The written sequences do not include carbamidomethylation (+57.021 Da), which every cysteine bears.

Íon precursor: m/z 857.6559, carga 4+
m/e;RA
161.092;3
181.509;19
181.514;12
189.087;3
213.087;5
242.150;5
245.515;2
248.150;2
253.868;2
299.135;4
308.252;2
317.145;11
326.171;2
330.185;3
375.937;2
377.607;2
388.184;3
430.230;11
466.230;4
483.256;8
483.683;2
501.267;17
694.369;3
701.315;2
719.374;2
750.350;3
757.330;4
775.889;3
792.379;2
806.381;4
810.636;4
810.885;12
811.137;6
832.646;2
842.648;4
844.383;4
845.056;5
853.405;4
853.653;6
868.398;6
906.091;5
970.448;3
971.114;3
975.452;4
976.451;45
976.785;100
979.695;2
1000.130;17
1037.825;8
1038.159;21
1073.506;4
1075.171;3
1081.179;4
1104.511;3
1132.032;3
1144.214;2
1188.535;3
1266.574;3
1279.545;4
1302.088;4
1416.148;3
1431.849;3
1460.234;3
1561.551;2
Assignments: {"161.09": "a(2)+", "189.09": "b(2)+", "242.15": "internal LAG", "299.14": "b(3)-H2O+", "317.15": "b(3)+", "326.17": "internal PDL", "388.18": "y(7)-NH3++", "430.23": "b(4)+", "483.26": "b(5)-H2O+", "501.27": "b(5)+", "757.33": "y(14)++", "792.38": "y(7)+", "810.64": "y(31)++++", "810.89": "y(31)++++ 13C", "811.14": "y(31)++++ 13C2", "844.38": "y(24)+++", "853.41": "precursor-NH3++++", "853.65": "precursor-NH3++++ 13C", "1000.13": "b(29)+++", "1037.83": "b(30)+++", "1038.16": "b(30)+++ 13C", "1266.57": "b(13)-NH3+", "1279.55": "y(12)+"}
Interpretation: TSQLAPDLAGVDDYRAALGPHADDADMCALAAR
Estimated confidence: very likely
Modifications: only the fixed ones
Chemical formula: C143H227N43O51S2
Monoisotopic mass: 3426.5933 Da
Precursor error: +0.4 ppm
Backbone bonds with an ion: 10 of 32
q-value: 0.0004
Organism: Chlamydomonas reinhardtii
Order not fixed by the main ion series: T1-S2, P6-A9, G10-G19, P20-H21, A22-D26, M27-A29, A31-R33

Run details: The sample originates from Chlamydomonas reinhardtii. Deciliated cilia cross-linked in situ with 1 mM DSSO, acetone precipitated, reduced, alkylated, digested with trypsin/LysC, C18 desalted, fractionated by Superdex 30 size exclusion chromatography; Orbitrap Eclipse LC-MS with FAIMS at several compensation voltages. Sample conditions: strain: CC-4422 (dhc1b-3, mt+); genotype: dhc1b-3 temperature-sensitive dynein-2 heavy chain mutant; material: cilia; treatment: 34 °C for 10 hours, in situ DSSO cross-linking; medium: Tris-acetate-phosphate (TAP); extract: DSSO cross-linked peptides, size exclusion chromatography fraction; fraction: SEC A4. The peptides come from proteins digested with trypsin. The mass spectrometer used for acquisition was Orbitrap Eclipse.